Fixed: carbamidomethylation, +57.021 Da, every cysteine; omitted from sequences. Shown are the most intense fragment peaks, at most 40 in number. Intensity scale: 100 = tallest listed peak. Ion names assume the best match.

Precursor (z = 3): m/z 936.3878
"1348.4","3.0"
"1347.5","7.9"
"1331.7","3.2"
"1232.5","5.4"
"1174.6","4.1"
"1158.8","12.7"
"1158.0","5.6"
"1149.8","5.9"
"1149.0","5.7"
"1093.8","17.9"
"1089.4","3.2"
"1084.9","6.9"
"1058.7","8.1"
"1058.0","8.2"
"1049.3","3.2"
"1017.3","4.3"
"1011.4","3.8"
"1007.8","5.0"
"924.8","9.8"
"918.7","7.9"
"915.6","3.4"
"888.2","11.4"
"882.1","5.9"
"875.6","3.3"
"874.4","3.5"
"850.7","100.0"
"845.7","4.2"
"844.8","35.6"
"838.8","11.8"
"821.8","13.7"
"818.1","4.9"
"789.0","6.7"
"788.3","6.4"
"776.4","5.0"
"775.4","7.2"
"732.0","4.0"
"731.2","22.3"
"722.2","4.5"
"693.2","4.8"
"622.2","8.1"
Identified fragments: 775.4 -> y6; 874.4 -> y7; 1174.6 -> y9; 731.2 -> y12++; 1058.0 -> y17++; 1093.8 -> y18++; 1158.0 -> y19++; 850.7 -> y21+++; 622.2 -> b5; 693.2 -> b6; 1232.5 -> b10; 1347.5 -> b11; 1348.4 -> b11 isotope
Sequence: [Ammonia-loss]-CDPHEATCYDDGKTYHVGEQWQK, 99%
PTMs: ammonia loss on the N-terminus; Chemical formula: C120H167N33O42S2; Source protein: Fibronectin (FN1, P02751); Location: 2379-2401; Taxon: Homo sapiens

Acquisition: In terms of species, the sample is from Homo sapiens. Recorded for this sample: strain: BT474; material: isolated integrin-associated adhesion complexes. Measurements were performed with LTQ FT as the instrument. Low-resolution MS/MS; allow 0.5 m/z on fragment masses.